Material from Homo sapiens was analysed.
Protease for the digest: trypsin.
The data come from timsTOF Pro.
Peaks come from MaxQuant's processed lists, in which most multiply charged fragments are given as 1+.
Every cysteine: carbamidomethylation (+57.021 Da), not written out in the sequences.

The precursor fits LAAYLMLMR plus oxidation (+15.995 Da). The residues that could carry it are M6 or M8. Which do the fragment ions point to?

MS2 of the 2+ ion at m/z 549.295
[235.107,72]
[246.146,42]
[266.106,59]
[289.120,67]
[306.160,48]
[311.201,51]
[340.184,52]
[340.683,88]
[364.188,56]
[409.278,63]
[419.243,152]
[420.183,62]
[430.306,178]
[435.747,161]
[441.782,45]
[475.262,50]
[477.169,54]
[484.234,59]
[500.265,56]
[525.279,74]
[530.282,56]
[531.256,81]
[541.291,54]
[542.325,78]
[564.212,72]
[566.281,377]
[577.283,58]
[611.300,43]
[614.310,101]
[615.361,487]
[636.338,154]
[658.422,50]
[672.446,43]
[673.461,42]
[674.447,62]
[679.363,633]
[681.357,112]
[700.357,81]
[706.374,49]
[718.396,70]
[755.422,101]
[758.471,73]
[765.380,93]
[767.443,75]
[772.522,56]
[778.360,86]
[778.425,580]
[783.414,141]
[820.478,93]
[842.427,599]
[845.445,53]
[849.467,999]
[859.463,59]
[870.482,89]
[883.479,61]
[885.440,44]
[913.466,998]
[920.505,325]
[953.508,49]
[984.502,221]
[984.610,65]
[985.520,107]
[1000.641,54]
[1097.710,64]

M6, not M8, is consistent with y2 at 306.160 and y3 at 419.243. site: M6 | peptide: LAAYLM[+15.9949]LMR.

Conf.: confident
Matched peaks: 849.467 -> y7-CH4SO | 913.466 -> y7 | 679.363 -> y5 | 842.427 -> y6 | 778.425 -> y6-CH4SO | 566.281 -> y4 | 920.505 -> y8-CH4SO | 984.502 -> y8 | 419.243 -> y3 | 340.184 -> y5++ | 306.160 -> y2